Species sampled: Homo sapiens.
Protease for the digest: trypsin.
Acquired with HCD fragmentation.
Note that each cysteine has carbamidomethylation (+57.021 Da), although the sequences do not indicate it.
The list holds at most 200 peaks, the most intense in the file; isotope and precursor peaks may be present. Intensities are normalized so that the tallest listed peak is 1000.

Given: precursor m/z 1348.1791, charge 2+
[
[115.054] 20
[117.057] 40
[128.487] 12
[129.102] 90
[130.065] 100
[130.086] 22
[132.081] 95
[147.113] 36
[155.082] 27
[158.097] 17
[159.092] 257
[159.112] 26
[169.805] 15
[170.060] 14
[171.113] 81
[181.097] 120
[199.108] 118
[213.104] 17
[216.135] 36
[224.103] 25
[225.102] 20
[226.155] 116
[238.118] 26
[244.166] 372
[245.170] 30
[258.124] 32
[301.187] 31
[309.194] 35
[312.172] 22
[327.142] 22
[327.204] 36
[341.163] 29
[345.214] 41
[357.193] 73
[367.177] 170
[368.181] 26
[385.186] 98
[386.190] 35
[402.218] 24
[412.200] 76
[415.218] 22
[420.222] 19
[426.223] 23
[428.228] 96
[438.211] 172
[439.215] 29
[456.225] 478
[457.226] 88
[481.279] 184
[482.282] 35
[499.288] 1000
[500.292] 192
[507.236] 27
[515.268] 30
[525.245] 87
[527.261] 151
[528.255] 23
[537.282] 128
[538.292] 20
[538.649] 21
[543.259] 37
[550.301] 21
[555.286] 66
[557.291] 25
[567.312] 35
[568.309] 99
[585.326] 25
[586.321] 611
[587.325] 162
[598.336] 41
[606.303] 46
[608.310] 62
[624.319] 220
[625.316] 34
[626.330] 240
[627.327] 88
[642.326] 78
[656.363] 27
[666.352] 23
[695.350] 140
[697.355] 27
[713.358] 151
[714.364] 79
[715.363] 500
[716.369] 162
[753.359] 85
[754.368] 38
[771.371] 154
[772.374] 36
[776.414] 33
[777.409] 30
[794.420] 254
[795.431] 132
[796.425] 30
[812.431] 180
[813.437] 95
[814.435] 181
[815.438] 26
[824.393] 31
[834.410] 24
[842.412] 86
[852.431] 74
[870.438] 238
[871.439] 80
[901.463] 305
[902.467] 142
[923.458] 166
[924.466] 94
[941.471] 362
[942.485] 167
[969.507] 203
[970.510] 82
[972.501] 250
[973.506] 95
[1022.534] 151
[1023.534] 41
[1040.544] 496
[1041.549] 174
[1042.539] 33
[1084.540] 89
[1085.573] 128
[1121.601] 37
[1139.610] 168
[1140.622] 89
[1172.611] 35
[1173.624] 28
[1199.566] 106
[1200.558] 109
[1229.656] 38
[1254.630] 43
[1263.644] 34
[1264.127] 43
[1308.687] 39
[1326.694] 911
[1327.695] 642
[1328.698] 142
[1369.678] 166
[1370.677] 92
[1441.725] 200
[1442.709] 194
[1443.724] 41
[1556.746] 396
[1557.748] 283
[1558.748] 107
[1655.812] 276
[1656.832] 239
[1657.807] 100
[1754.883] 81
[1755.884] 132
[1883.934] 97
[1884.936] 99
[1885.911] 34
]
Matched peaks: {"147.113": "y1+", "244.166": "y2+", "345.214": "y3+", "499.288": "y5+", "586.321": "y6+", "715.363": "y7+", "814.435": "y8+", "901.463": "y9+", "972.501": "y10+", "1172.611": "y12+", "1326.694": "y14+", "1441.725": "y15+", "1556.746": "y16+", "1655.812": "y17+", "1754.883": "y18+", "1883.934": "y19+", "171.113": "b2+", "626.330": "b6+", "713.358": "b7+", "812.431": "b8+", "941.471": "b9+", "1040.544": "b10+", "1139.610": "b11+", "1254.630": "b12+", "1369.678": "b13+", "129.102": "y1-H2O+", "130.086": "y1-NH3+", "226.155": "y2-H2O+", "327.204": "y3-H2O+", "481.279": "y5-H2O+", "568.309": "y6-H2O+", "697.355": "y7-H2O+", "1308.687": "y14-H2O+", "537.282": "b5-H2O+", "695.350": "b7-H2O+", "794.420": "b8-H2O+", "923.458": "b9-H2O+", "1022.534": "b10-H2O+", "1121.601": "b11-H2O+", "598.336": "a6+", "155.082": "internal PG", "181.097": "internal PT-H2O", "199.108": "internal PT", "258.124": "internal WA", "367.177": "internal PTW-H2O", "385.186": "internal PTW", "415.218": "internal SVQ(deam)V", "456.225": "internal PTWA", "543.259": "internal PTWAS", "642.326": "internal PTWASV", "159.092": "W immonium", "245.170": "y2+ iso1", "368.181": "internal PTW-H2O iso1", "386.190": "internal PTW iso1", "457.226": "internal PTWA iso1", "482.282": "y5-H2O+ iso1", "500.292": "y5+ iso1", "587.325": "y6+ iso1", "627.327": "b6+ iso1", "714.364": "b7+ iso1", "716.369": "y7+ iso1", "795.431": "b8-H2O+ iso1", "813.437": "b8+ iso1", "815.438": "y8+ iso1", "902.467": "y9+ iso1", "924.466": "b9-H2O+ iso1", "973.506": "y10+ iso1", "1023.534": "b10-H2O+ iso1", "1041.549": "b10+ iso1", "1140.622": "b11+ iso1", "1173.624": "y12+ iso1", "1327.695": "y14+ iso1", "1328.698": "y14+ iso2", "1370.677": "b13+ iso1", "1557.748": "y16+ iso1", "1558.748": "y16+ iso2", "1755.884": "y18+ iso1", "1884.936": "y19+ iso1"}
Suggested sequence: AVPTWASVQ(deam)VVDDPGSLASVESPGTPK (confidence 0.99)
Modified residues: deamidation on Q9; Calculated monoisotopic mass: 2694.3388 Da; Error: +1.8 ppm; Matched intensity: 74%; Source protein: Mitotic interactor and substrate of PLK1 (MISP, Q8IVT2); Organism: Homo sapiens; Precursor neutral mass: 2694.344 Da